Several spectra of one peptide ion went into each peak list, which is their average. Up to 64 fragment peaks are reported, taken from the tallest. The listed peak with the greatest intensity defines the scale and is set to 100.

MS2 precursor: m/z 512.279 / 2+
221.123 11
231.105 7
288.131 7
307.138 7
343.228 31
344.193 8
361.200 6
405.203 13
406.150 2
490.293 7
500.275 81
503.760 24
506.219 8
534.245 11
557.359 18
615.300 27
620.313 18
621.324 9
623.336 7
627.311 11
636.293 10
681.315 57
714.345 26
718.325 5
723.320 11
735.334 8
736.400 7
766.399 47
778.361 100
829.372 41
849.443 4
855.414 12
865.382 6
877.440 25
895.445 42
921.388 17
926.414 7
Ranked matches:
#1 KEFEFPVK - 0.99
Calculated mass: 1022.5437 Da
Peak labels:
m/z 343.23: y3
m/z 344.19: int. FPV
m/z 405.20: b3
m/z 406.15: int. EFE
m/z 490.29: y4
m/z 503.76: precursor-NH3 2+
m/z 534.25: b4
m/z 681.32: b5
m/z 766.40: y6
m/z 778.36: b6
m/z 849.44: a7
m/z 877.44: b7
m/z 895.45: y7

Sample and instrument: Species sampled: Zea mays. Peptide fragmentation: CID.